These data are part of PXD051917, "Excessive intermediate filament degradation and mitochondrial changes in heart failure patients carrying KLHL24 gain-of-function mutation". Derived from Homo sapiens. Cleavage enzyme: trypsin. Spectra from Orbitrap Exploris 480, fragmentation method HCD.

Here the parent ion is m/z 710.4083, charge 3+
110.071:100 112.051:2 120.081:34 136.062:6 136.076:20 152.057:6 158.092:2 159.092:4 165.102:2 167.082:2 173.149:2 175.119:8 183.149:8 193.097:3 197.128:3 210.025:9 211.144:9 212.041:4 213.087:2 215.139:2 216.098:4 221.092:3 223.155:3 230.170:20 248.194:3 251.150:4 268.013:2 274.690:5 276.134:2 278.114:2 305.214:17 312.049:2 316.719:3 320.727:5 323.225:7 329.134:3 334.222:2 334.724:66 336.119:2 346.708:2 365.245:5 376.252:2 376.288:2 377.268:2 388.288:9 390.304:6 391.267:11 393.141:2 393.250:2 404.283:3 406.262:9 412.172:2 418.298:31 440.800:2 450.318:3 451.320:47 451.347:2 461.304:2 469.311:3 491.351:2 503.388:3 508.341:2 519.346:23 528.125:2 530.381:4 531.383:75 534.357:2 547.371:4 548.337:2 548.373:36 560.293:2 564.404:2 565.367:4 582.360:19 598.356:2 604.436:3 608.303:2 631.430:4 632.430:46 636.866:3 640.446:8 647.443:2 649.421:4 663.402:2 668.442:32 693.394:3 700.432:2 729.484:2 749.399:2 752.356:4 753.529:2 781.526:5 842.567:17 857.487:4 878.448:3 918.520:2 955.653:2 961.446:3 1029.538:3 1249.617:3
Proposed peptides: {"(+304.21)-LLHIVGYGDFQMK(+304.21)": "99%"}
Calculated monoisotopic mass: 2128.2000 Da
Mass error: +1.4 ppm
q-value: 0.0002
Protein: Pre-rRNA-processing protein TSR1 homolog (TSR1, Q2NL82)
Taxon: Homo sapiens
Order not shown by the fragments: G8-D9, F10-Q11
Interpreted peaks: 451.320 is y1, 582.360 is y2, 857.487 is y4, 1029.538 is y6, 1249.617 is y8, 418.298 is b1, 531.383 is b2, 668.442 is b3, 334.724 is b3²⁺, 781.526 is b4, 391.267 is b4²⁺, 440.800 is b5²⁺, 469.311 is b6²⁺, 636.866 is b9²⁺, 693.394 is y3-NH3, 390.304 is a1, 503.388 is a2, 640.446 is a3, 753.529 is a4, 193.097 is internal-GY-CO, 221.092 is internal-GY, 223.155 is internal-LH-CO, 251.150 is internal-LH, 276.134 is internal-FQ, 278.114 is internal-GYG, 336.119 is internal-YGD, 393.141 is internal-GYGD, 110.071 is immonium H, 120.081 is immonium F, 136.076 is immonium Y, 305.214 is intact tag